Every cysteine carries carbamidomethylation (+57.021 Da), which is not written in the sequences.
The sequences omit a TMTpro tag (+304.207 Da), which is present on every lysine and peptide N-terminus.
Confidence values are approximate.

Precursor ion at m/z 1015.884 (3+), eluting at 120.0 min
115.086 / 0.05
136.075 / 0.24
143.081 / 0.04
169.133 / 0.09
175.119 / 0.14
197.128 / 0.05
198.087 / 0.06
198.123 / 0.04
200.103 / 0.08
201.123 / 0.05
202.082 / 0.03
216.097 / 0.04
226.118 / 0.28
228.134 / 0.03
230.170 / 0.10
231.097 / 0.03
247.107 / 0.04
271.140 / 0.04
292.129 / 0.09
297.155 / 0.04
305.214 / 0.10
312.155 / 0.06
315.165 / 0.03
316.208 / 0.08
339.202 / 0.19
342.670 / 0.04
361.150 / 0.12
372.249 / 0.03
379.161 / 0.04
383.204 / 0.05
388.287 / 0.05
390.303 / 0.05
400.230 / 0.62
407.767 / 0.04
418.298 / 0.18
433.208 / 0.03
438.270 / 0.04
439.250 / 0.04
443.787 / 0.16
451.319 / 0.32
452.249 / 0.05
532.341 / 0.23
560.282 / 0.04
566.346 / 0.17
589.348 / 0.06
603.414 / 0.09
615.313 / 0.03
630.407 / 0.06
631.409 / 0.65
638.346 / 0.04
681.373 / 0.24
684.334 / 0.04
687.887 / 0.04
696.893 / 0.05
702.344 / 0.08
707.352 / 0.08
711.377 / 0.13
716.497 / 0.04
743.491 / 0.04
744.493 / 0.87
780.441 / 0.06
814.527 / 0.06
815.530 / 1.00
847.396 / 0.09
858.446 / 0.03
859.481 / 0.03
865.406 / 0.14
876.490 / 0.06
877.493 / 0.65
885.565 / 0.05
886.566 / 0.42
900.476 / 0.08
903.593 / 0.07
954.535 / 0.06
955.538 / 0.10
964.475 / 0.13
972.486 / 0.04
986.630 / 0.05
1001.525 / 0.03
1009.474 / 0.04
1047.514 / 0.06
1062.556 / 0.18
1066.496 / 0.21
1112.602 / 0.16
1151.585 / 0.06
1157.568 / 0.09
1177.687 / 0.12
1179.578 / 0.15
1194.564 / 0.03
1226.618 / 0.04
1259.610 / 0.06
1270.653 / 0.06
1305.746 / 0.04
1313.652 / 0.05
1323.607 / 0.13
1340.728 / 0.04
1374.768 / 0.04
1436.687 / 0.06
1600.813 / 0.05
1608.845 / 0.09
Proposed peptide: INVLAAQYQSLLNSYGEPVDDK
ID confidence: 99%
Next best: n/a
PTMs: only the fixed ones
Chemical formula: C124[13C]14H219N29[15N]4O43
Share of listed intensity explained: 57%
Backbone bonds with an ion: 15 of 21
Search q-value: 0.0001
Protein's organism: Mus musculus
Precursor neutral mass: 3044.630 Da
Peak assignments: {"int. AA-CO": 115.086, "imm. Y": 136.075, "int. AA": 143.081, "int. PV-CO": 169.133, "int. PV": 197.128, "int. QS-H2O": 198.087, "int. AQ": 200.103, "int. SL": 201.123, "int. NS": 202.082, "int. QS": 216.097, "int. LN": 228.134, "int. AAQ": 271.140, "int. QY": 292.129, "int. LNS-H2O": 297.155, "cleaved tag": 305.214, "int. PVD": 312.155, "int. LNS": 315.165, "int. YQS-H2O": 361.150, "int. YQS": 379.161, "a1": 390.303, "b1": 418.298, "y5++": 439.250, "y1": 451.319, "b2": 532.341, "y2": 566.346, "a3": 603.414, "b3": 631.409, "y3": 681.373, "a4": 716.497, "b4": 744.493, "y4": 780.441, "b5": 815.530, "y5-H2O": 859.481, "y5": 877.493, "b6": 886.566, "y18++": 1151.585, "b8": 1177.687, "y8": 1226.618, "b9": 1305.746, "y9": 1313.652, "b10-H2O": 1374.768}
Likely interfering peptide: M[Oxidation]YSYVTEELPQLINANFPVDPQR (3+), giving y1 175.119, y3 400.230, b2 615.313, b3 702.344, y6 711.377, y7 858.446, b4 865.406, b5 964.475, y8 972.486, y10 1157.568, b7 1194.564, y11 1270.653, b8 1323.607, b9 1436.687, y14 1608.845

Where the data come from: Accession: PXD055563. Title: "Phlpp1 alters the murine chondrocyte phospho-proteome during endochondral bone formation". The sample was obtained from Mus musculus. Sample conditions: material: chondrocytes; extract: total protein (unenriched); fraction: 04. Protein cleavage by trypsin. Instrument: Orbitrap Fusion Lumos.